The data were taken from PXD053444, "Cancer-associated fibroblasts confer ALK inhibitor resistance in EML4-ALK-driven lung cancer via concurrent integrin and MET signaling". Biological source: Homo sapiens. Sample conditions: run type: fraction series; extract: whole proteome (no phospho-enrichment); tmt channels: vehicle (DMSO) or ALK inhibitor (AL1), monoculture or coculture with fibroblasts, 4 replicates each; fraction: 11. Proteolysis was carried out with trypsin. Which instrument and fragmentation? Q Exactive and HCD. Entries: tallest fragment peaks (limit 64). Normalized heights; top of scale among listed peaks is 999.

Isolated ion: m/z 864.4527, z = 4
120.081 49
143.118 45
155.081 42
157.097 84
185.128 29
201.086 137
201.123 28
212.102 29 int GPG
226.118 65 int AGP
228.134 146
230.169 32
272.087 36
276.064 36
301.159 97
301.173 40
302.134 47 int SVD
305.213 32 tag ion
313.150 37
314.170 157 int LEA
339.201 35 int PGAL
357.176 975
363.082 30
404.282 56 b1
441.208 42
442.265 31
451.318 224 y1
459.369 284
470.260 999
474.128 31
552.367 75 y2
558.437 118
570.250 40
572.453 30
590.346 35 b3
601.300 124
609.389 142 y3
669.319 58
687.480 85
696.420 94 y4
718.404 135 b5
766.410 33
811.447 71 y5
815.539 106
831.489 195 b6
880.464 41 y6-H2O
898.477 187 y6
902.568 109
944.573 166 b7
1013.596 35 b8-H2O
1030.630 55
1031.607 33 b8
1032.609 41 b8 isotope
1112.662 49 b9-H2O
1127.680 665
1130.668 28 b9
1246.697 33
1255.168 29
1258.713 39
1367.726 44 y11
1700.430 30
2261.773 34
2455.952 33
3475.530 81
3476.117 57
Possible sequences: {"[TMTpro]-VGEAGLLSVDC[Carbamidomethyl]SEAGPGALGLEAVSDSGTK[TMTpro]": "90%"}
Modifications: a TMTpro tag on the N-terminus, carbamidomethylation on C11 and a TMTpro tag on K30 | Calculated monoisotopic mass: 3453.7794 Da | Error: +0.7 ppm | Protein: Filamin-B (FLNB, O75369) | Protein positions: 1148-1177 | Taxon: Homo sapiens | Order not fixed by the main ion series: G2-E3, A4-G5, D10-L19, G20-V24